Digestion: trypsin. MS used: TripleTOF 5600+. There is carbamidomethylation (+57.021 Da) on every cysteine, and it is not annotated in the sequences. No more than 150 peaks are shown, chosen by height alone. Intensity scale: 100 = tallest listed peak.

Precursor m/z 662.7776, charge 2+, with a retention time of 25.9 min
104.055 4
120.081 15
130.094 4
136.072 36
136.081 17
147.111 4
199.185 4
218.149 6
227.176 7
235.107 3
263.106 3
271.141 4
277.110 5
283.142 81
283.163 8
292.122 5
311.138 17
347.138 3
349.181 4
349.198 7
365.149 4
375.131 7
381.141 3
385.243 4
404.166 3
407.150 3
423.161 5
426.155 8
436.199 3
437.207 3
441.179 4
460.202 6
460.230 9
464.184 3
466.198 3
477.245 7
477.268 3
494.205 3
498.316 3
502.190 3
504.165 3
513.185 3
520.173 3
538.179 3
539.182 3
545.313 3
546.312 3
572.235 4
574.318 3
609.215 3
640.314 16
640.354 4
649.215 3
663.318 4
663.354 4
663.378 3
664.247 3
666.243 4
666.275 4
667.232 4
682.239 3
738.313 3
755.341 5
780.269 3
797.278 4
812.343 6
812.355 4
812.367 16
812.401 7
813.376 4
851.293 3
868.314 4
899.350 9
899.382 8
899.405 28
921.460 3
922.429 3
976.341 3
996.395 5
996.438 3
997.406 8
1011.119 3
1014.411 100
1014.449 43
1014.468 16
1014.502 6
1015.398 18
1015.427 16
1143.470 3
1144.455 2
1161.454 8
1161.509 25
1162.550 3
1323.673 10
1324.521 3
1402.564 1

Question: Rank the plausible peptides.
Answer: YFDSGDYQMAK
How sure: 0.99
Other possibilities: nothing close

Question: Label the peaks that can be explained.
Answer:
1014.411	y9
283.142	a2
136.072	immonium Y
1161.509	y10
311.138	b2
640.314	y5
120.081	immonium F
460.230	y4-NH3
997.406	y9-NH3
899.382	y8
477.245	y4
218.149	y2
996.395	y9-H2O
755.341	y6
104.055	immonium M
147.111	y1
572.235	y10-H2O^2
812.355	y7
667.232	b6-H2O
1143.470	y10-H2O
738.313	y6-NH3
494.205	int. YQMA
1144.455	y10-NH3

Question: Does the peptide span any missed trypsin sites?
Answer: No missed sites.

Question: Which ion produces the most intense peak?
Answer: The ion at m/z 1014.411 is y9, corresponding to the last 9 residues (DSGDYQMAK), charge 1+.